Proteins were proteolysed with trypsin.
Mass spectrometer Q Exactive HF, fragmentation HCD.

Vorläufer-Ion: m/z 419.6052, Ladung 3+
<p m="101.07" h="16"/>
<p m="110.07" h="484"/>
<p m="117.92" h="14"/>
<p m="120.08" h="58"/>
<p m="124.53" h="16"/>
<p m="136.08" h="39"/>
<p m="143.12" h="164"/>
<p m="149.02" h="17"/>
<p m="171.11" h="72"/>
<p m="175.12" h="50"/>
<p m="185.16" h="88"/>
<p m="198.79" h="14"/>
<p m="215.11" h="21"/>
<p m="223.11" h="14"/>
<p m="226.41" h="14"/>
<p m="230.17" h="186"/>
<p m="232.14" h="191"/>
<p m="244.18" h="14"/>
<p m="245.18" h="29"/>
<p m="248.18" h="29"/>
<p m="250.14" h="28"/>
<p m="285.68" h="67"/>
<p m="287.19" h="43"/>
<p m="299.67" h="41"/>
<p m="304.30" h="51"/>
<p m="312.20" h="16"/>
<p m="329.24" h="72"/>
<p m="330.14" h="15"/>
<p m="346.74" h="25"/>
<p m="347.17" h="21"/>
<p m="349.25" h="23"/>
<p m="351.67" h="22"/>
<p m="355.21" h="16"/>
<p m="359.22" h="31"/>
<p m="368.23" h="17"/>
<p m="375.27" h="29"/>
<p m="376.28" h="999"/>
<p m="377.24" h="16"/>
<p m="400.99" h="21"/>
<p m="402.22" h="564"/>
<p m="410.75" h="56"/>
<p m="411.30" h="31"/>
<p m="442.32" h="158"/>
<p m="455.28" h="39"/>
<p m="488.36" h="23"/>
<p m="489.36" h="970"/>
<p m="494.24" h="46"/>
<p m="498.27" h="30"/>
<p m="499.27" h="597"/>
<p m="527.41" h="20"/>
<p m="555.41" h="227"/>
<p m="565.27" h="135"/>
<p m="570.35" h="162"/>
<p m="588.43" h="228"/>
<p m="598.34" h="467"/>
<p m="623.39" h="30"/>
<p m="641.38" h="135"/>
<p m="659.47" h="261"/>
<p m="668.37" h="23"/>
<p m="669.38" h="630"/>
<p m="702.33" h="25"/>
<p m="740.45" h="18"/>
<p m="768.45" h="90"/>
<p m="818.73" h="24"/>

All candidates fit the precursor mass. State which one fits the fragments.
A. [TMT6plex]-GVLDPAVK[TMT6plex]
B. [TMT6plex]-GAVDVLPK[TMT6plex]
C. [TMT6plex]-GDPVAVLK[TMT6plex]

The answer is C. b and y ions that find a matching peak: 2 for A, 2 for B and 11 for C.

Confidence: near certain, 99%
Assignments:
ion	m/z
int VA-CO	143.12
int VA	171.11
intact tag	230.17
y2 2+	245.18
b1	287.19
y1	376.28
b2	402.22
y2	489.36
b3	499.27
a4	570.35
y3	588.43
b4	598.34
a5	641.38
y4	659.47
b5	669.38
a6	740.45
b6	768.45